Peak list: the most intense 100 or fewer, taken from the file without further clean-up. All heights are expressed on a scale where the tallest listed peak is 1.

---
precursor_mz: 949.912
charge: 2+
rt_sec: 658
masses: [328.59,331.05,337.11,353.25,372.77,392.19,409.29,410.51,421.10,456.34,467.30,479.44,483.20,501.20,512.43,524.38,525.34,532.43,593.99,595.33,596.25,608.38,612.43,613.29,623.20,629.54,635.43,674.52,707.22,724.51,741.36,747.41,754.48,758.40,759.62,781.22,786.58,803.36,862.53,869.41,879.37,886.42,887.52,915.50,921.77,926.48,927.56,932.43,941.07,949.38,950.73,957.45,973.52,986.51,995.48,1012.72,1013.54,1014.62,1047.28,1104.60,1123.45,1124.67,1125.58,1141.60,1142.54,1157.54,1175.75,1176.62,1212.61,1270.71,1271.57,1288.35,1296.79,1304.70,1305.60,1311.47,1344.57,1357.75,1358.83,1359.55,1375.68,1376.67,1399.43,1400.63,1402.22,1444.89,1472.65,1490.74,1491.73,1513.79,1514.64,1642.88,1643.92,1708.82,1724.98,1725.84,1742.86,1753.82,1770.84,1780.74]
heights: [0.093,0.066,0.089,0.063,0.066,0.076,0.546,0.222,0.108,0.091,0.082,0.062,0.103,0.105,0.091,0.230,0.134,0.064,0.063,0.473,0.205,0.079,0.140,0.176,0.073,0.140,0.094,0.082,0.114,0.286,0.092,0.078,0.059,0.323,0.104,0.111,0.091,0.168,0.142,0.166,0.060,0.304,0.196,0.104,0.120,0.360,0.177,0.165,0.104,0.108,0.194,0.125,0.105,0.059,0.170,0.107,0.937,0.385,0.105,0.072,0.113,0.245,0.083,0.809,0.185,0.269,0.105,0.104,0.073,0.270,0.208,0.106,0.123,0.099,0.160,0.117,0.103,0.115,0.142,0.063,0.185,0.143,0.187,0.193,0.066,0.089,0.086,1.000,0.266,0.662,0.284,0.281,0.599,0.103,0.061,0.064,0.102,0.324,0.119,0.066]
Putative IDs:
1) KQENEEQSW[Oxidation]EADYAR (fairly high)
PTMs: oxidation on W9; Formula: C79H115N23O32; Bonds covered: 12 of 14; From protein: Caprin family member 2 (Caprin2, A0ABK0M449); Measured neutral mass: 1897.809 Da
Fragment matches: y3-NH3 at 392.19, y3 at 409.29, y4 at 524.38, y5 at 595.33, y5 isotope at 596.25, b5-NH3 at 612.43, b5 at 629.54, y6 at 724.51, b6-NH3 at 741.36, b6 at 758.40, b7-NH3 at 869.41, y7 at 926.48, y7 isotope at 927.56, parent-H2O²⁺ at 941.07, b8 at 973.52, y8-H2O at 995.48, y8 at 1013.54, y8 isotope at 1014.62, y9 at 1141.60, y9 isotope at 1142.54, b9-H2O at 1157.54, b9 at 1175.75, y10 at 1270.71, y10 isotope at 1271.57, b10 at 1304.70, b11-H2O at 1357.75, b11 at 1375.68, b11 isotope at 1376.67, b12-H2O at 1472.65, b12 at 1490.74, b12 isotope at 1491.73, y12 at 1513.79, y12 isotope at 1514.64, y13 at 1642.88, b14 at 1724.98, b14 isotope at 1725.84, y14-NH3 at 1753.82, y14 at 1770.84

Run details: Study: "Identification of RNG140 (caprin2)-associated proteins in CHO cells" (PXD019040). The sample analysed here came from Rattus norvegicus. Sample details: strain: CHO; material: cells; genotype: stable expression of RNG140-GFP; treatment: anti-GFP immunoprecipitation; extract: immunoprecipitate, in-gel trypsin digest. The proteins underwent trypsin digestion. Mass spectrometer: LTQ Orbitrap Elite. Low-resolution MS/MS; allow 0.5 m/z on fragment masses.